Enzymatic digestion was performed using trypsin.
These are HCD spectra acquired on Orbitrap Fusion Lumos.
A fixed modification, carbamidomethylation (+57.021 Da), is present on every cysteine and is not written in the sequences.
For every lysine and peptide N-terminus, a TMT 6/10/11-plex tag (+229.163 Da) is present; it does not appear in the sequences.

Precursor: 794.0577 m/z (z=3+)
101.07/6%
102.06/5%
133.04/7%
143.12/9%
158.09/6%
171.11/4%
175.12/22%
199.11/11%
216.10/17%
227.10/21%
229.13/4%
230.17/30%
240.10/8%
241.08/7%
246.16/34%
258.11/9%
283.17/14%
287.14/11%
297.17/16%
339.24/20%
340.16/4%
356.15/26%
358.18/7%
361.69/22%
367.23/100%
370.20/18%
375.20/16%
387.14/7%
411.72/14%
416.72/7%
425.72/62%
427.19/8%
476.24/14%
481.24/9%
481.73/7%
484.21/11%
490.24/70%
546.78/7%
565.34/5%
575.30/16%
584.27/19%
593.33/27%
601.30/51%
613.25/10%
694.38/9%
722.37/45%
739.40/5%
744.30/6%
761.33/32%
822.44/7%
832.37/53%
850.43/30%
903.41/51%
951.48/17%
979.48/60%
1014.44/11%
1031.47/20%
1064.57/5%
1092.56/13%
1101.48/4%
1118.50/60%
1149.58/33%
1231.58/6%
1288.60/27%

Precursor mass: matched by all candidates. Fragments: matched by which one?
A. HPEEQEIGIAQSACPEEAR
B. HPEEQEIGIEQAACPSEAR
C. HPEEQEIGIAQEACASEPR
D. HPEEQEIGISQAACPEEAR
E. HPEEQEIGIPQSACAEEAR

Pick D, HPEEQEIGISQAACPEEAR.

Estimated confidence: firm
Ions assigned:
175.12,y1+
246.16,y2+
375.20,y3+
601.30,y5+
761.33,y6+
832.37,y7+
903.41,y8+
1031.47,y9+
1118.50,y10+
1231.58,y11+
1288.60,y12+
367.23,b1+
593.33,b3+
297.17,b3++
722.37,b4+
361.69,b4++
850.43,b5+
425.72,b5++
979.48,b6+
490.24,b6++
1092.56,b7+
546.78,b7++
1149.58,b8+
575.30,b8++
158.09,y1-NH3+
229.13,y2-NH3+
358.18,y3-NH3+
584.27,y5-NH3+
744.30,y6-NH3+
1014.44,y9-NH3+
1101.48,y10-NH3+
416.72,b5-H2O++
481.24,b6-H2O++
481.73,b6-NH3++
339.24,a1+
565.34,a3+
694.38,a4+
822.44,a5+
951.48,a6+
1064.57,a7+
143.12,internal IG-CO
171.11,internal IG
199.11,internal PE-CO
216.10,internal SQ
227.10,internal PE
240.10,internal EQ-H2O
258.11,internal EQ
287.14,internal SQA
356.15,internal PEE
387.14,internal CPE
427.19,internal PEEA
484.21,internal PEEQ
613.25,internal PEEQE
101.07,imm(Q)
102.06,imm(E)
133.04,imm(C(cam))
230.17,cleaved tag